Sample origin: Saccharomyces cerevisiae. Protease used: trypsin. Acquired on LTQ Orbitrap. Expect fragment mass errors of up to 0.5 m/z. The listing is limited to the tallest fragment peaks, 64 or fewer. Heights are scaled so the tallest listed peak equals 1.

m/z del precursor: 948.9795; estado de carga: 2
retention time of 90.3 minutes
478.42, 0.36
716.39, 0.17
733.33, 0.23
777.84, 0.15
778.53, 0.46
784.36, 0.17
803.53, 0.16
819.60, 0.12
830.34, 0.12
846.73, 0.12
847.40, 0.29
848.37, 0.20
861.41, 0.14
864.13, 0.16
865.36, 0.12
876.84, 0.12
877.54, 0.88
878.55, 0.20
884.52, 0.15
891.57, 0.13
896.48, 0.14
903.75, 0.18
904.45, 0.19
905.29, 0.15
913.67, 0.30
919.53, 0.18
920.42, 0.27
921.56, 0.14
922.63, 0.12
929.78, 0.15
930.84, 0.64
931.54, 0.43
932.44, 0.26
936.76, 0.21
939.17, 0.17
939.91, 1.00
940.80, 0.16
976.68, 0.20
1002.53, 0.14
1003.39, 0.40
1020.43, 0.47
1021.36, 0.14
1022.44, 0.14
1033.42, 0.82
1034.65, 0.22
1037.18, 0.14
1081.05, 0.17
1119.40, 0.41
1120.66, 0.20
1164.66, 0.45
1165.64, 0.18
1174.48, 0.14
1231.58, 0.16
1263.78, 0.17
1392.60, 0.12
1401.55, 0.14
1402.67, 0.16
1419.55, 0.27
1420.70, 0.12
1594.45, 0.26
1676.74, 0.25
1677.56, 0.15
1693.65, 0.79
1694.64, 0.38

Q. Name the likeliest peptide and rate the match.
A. NNEFEVMGVVNNQLVGK(+6.02)
Match confidence: 0.99
Competing matches: -

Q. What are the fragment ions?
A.
939.91	parent-H2O^2
877.54	y8
1033.42	y10
1020.43	b9
778.53	y7
1164.66	y11
1119.40	b10
1003.39	b9-NH3
847.40	b7-NH3
733.33	b6
878.55	y8 M+1
848.37	b7-NH3 M+1
976.68	y9
904.45	b8-NH3
1165.64	y11 M+1
1263.78	y12
716.39	b6-NH3
1021.36	b9 M+1
1002.53	b9-H2O

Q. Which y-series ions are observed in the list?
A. y7, y8, y9, y10, y11 and y12.

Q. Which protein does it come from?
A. Altered inheritance of mitochondria protein 18, mitochondrial (AIM18, P38884), residues 276 to 292.

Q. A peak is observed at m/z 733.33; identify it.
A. It is b6 at m/z 733.33: the first 6 residues (NNEFEV), charge 1+.

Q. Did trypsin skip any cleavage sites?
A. There are none.